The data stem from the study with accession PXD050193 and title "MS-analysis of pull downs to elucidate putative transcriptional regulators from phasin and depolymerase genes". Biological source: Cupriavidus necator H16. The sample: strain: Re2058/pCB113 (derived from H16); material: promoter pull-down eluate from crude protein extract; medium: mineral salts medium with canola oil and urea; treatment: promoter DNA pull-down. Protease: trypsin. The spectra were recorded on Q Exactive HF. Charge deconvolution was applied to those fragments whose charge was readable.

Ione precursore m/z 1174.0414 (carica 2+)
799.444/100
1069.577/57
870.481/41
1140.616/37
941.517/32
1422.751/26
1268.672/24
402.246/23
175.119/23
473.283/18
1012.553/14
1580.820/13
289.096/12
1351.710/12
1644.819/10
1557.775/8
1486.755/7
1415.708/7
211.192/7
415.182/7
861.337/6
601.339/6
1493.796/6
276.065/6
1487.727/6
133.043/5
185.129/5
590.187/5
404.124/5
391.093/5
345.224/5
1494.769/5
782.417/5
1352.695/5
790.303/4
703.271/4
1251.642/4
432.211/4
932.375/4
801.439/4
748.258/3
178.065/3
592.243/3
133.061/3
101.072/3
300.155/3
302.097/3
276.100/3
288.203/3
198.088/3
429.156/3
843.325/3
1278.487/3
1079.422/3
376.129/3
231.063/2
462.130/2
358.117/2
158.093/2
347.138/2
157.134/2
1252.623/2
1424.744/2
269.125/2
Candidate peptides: {"LADDC(cam)QSAAM(ox)QAGAAAPTQAGGLR": "99%"}
Modifications: carbamidomethylation on C5 and oxidation on M10
Molecular formula: C93H155N31O36S2
Monoisotopic mass: 2346.0692 Da
Backbone bonds with an ion: 20 of 23
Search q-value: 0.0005
Protein: Hypothetical membrane associated protein (H16_A2637, Q0K8F2)
Neutral mass: 2346.068 Da
Order taken from the database: L1-A2, C5-Q6, P17-T18
Peak annotations:
| m/z | ion |
|---|---|
| 101.07 | Q immonium |
| 133.04 | C(cam) immonium |
| 157.13 | a2 |
| 158.09 | y1-NH3 |
| 175.12 | y1 |
| 185.13 | b2 |
| 231.06 | internal-DD |
| 276.07 | internal-DC(cam) |
| 276.10 | internal-M(ox)Q |
| 288.20 | y2 |
| 289.10 | internal-C(cam)Q |
| 300.16 | b3 |
| 302.10 | internal-ADD |
| 345.22 | y3 |
| 347.14 | internal-AM(ox)Q |
| 358.12 | internal-C(cam)QS-H2O |
| 376.13 | internal-C(cam)QS |
| 391.09 | internal-DDC(cam) |
| 402.25 | y4 |
| 404.12 | internal-DC(cam)Q |
| 415.18 | b4 |
| 462.13 | internal-ADDC(cam) |
| 473.28 | y5 |
| 601.34 | y6 |
| 703.27 | b6 |
| 782.42 | y8-NH3 |
| 790.30 | b7 |
| 799.44 | y8 |
| 843.33 | b8-H2O |
| 861.34 | b8 |
| 870.48 | y9 |
| 932.38 | b9 |
| 941.52 | y10 |
| 1012.55 | y11 |
| 1069.58 | y12 |
| 1079.42 | b10 |
| 1140.62 | y13 |
| 1251.64 | y14-NH3 |
| 1268.67 | y14 |
| 1351.71 | y15-CH4SO |
| 1415.71 | y15 |
| 1422.75 | y16-CH4SO |
| 1486.76 | y16 |
| 1557.78 | y17 |
| 1580.82 | y18-CH4SO |
| 1644.82 | y18 |